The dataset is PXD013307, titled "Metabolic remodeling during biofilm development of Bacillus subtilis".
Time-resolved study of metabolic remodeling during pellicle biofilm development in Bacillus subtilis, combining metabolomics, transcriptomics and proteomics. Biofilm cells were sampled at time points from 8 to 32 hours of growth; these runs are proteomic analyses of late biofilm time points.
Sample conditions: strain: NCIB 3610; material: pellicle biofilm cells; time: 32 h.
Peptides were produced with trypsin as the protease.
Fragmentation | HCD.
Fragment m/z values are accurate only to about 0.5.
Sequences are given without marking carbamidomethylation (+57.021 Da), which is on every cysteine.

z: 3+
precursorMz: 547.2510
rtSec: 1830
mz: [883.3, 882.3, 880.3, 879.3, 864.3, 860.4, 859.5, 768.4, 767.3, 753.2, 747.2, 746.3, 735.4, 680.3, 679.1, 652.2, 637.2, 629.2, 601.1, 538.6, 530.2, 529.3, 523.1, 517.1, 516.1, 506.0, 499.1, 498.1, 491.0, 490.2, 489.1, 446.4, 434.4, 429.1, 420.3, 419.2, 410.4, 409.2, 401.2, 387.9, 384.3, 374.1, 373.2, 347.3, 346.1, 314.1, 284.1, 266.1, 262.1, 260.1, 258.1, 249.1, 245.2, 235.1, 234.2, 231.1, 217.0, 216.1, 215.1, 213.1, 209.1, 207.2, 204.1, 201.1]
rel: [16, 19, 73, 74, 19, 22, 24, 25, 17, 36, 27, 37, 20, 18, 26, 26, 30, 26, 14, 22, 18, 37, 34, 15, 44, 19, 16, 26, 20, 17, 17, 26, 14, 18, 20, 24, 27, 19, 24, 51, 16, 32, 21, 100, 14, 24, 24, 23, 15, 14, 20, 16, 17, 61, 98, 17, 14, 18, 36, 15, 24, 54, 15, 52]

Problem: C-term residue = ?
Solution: Arginine, i.e. R.

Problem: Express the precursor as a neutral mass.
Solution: Take the m/z, subtract 1.00728, multiply what remains by 3, and you get 1638.731 Da.

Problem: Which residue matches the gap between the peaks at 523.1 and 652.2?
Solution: Taking the difference yields 129.1, in agreement with glutamate (E), residue mass 129.0.

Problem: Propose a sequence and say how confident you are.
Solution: HAGYSIEETENSFR (confident)

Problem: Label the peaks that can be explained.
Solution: 516.1 b5, 753.2 y6, 215.1 b4 2+, 523.1 y4, 629.2 b6, 498.1 b5-H2O, 652.2 y5, 209.1 b2, 266.1 b3, 506.0 y8 2+ or y4-NH3, 882.3 y7, 409.2 y3, 429.1 b4, 517.1 b5 M+1

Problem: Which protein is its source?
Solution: Catechol-2,3-dioxygenase (catE, P54721), residues 258 to 271.